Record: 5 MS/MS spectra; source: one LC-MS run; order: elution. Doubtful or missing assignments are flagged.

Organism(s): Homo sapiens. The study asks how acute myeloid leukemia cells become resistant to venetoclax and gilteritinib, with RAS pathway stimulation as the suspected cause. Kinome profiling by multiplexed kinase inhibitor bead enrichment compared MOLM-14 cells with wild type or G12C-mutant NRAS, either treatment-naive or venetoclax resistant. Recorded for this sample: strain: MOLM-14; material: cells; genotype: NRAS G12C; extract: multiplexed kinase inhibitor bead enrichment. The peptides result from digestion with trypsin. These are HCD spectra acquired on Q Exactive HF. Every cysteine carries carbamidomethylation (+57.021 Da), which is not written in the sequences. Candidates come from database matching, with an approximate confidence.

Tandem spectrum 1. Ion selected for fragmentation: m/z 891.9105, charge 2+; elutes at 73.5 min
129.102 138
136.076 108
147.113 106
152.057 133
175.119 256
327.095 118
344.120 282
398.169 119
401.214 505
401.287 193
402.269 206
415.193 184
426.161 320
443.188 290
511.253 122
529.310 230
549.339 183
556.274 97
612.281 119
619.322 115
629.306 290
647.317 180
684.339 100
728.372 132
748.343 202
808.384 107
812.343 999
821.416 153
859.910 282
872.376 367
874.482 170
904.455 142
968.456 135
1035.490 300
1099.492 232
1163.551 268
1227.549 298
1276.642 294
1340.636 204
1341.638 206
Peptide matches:
1) N[Deamidated]GGNVLQMM[Oxidation]YEKPER	80%
2) NGGN[Deamidated]VLQMM[Oxidation]YEKPER	15%
Identified fragments under the best match: 136.076: Imm-Y | 175.119: y1+ | 327.095: b4-NH3+ | 344.120: b4+ | 401.214: y3+ | 415.193: a5+ | 426.161: b5-NH3+ | 443.188: b5+ | 529.310: y4+ | 556.274: b6+ | 821.416: y6+ | 859.910: precursor-CH4SO++ | 904.455: y7-CH4SO+ | 968.456: y7+ | 1035.490: y8-CH4SO+ | 1099.492: y8+ | 1163.551: y9-CH4SO+ | 1227.549: y9+ | 1276.642: y10-CH4SO+ | 1340.636: y10+ | 1341.638: y10+ 13C

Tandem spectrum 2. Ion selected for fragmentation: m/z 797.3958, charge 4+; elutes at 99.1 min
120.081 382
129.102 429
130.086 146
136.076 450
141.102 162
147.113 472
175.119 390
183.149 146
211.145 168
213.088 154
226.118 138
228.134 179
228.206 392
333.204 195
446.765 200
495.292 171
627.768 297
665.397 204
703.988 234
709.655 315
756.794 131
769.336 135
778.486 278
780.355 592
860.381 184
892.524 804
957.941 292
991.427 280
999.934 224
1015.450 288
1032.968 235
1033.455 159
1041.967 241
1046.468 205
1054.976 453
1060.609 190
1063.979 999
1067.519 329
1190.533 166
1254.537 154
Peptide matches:
1) KPTPIQLNPAPDGSAVNGTSSAETNLEALQK and a calcium ion in place of two protons (+37.947 Da), position not fixed by the fragments	40%
Identified fragments: 129.102: y1-H2O+ | 130.086: y1-NH3+ | 147.113: y1+ | 183.149: int. PI-CO | 211.145: int. PI | 213.088: int. PD | 228.134: int. LN | 333.204: b6++ | 446.765: b8++ | 495.292: b9++ | 665.397: b6+ | 778.486: b7+ | 892.524: b8+ | 957.941: y19++ | 1015.450: y20++ | 1054.976: y21-H2O++ | 1060.609: b10+ | 1063.979: y21++

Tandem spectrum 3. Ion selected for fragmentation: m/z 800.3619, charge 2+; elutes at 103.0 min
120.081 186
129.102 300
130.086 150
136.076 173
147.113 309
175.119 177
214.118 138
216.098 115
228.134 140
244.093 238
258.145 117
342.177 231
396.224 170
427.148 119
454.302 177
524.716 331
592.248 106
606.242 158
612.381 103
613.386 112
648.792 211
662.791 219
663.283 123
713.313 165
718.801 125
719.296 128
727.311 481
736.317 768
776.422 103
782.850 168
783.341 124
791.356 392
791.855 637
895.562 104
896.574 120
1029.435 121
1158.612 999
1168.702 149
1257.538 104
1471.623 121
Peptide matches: none found

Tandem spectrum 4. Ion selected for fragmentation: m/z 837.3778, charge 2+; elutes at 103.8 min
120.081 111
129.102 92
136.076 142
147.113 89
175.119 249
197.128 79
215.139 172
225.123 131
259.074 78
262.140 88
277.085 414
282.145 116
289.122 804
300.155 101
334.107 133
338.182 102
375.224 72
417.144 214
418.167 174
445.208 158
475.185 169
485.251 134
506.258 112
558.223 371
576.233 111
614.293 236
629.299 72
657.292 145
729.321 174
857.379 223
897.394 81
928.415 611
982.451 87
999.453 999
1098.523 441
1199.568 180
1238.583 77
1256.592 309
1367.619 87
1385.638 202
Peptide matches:
1) [Acetyl]-VM[Oxidation]EGTVAAQDEFYR	90%
Identified fragments: 120.081: Imm-F | 136.076: Imm-Y | 175.119: y1+ | 225.123: b2-CH4SO+ | 259.074: int. M[Oxidation]E-H2O | 277.085: int. M[Oxidation]E | 289.122: b2+ | 334.107: int. M[Oxidation]EG | 338.182: y2+ | 418.167: b3+ | 475.185: b4+ | 485.251: y3+ | 558.223: b5-H2O+ | 576.233: b5+ | 614.293: y4+ | 657.292: b6-H2O+ | 729.321: y5+ | 857.379: y6+ | 928.415: y7+ | 999.453: y8+ | 1098.523: y9+ | 1199.568: y10+ | 1238.583: y11-H2O+ | 1256.592: y11+ | 1367.619: y12-H2O+ | 1385.638: y12+

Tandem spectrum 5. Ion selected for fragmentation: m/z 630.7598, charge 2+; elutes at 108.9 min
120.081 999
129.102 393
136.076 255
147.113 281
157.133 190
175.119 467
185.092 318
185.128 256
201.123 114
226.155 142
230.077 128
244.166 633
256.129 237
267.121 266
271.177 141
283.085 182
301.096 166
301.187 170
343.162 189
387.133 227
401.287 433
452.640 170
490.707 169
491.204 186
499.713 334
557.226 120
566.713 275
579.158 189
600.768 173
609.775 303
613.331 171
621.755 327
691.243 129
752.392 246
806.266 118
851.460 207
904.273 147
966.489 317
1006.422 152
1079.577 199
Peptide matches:
1) FDMELDDLPK and a calcium ion in place of two protons (+37.947 Da), position not fixed by the fragments	90%
Identified fragments: 120.081: Imm-F | 129.102: y1-H2O+ | 147.113: y1+ | 226.155: y2-H2O+ | 244.166: y2+ | 490.707: y8-H2O++ | 491.204: y8-NH3++ | 499.713: y8++ | 557.226: y9++ | 621.755: precursor-H2O++ | 904.273: b7+